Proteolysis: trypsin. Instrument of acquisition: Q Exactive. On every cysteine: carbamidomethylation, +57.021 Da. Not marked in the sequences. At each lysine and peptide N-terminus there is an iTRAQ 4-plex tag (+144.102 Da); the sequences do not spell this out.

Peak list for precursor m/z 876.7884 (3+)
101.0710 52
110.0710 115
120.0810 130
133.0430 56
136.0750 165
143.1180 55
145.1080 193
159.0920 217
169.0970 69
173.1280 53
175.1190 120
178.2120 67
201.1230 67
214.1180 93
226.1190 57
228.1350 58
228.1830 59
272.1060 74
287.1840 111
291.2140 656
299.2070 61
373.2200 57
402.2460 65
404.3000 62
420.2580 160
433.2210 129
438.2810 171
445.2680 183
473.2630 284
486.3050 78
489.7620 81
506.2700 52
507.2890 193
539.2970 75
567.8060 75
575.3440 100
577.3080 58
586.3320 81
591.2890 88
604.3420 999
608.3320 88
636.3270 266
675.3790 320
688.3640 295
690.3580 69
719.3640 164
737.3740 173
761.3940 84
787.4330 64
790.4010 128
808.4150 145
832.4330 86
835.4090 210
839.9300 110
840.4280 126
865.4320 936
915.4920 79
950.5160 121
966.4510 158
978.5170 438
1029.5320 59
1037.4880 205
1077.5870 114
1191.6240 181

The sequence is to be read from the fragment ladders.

The precursor, m/z 876.7884 with charge state 3+, has neutral mass 2627.343 Da.

From the C-terminus, the y series, with water plus one proton (19.018) as its origin:
y1 291.2140: +272.1962 = K(+144.10)
y2 420.2580: +129.0440 = E
y3 507.2890: +87.0310 = S
y4 604.3420: +97.0530 = P
y5 675.3790: +71.0370 = A
y6 835.4090: +160.0300 = C(+57.02)
y7 966.4510: +131.0420 = M
y8 1037.4880: +71.0370 = A
The last y ion falls 1590.86 short of MH+, which corresponds to unidentified residues

Starting from a proton (1.007), the b series reads from the N-terminus:
b2 287.1840: +286.1767 = possibly A + A, after taking off the terminal +144.10
b3 473.2630: +186.0790 = W
b4 636.3270: +163.0640 = Y
b5 737.3740: +101.0470 = T
b6 808.4150: +71.0410 = A
b7 865.4320: +57.0170 = G
b8 978.5170: +113.0850 = L/I
b9 1077.5870: +99.0700 = V
b? 1191.6240: +114.0370 = possibly N, or G + G

Across the two ladders, b 1191.6240 to the complement of y 1037.4880: 400.25 = a gap that may be K(+144.10) + Q (this step gives no order)

The steps fix [286.1767]WYTAGLV[114.0370][400.25]AMCAPSEK, where a mass stands for residues that they leave open. Leu and Ile weigh the same, so both are written L.

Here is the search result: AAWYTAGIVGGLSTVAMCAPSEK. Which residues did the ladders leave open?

286.1767 Da is (+144.10)-AA, whose residues add up to 286.176.
114.0370 Da is GG, whose residues add up to 114.043.
400.25 Da is LSTV, whose residues add up to 400.232.
Total: 2627.333 Da calculated, 2627.343 Da from the precursor.

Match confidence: confident, 99%
Explained peaks: 604.3420 is y4, 865.4320 is b7, 291.2140 is y1, 978.5170 is b8, 675.3790 is y5, 473.2630 is b3, 636.3270 is b4, 159.0920 is imm(W), 835.4090 is y6, 1037.4880 is y8, 507.2890 is y3, 145.1080 is tag ion, 445.2680 is a3, 1191.6240 is b11, 737.3740 is b5, 136.0750 is imm(Y), 719.3640 is y12(2+), 420.2580 is y2, 966.4510 is y7, 808.4150 is b6, 790.4010 is b6-H2O, 950.5160 is a8, 1077.5870 is b9, 287.1840 is b2, 214.1180 is internal VGG, 608.3320 is a4, 586.3320 is y4-H2O, 169.0970 is internal AP, 201.1230 is internal LS, 402.2460 is y2-H2O, 228.1350 is internal GGL, 133.0430 is imm(C(cam)), 173.1280 is internal LS-CO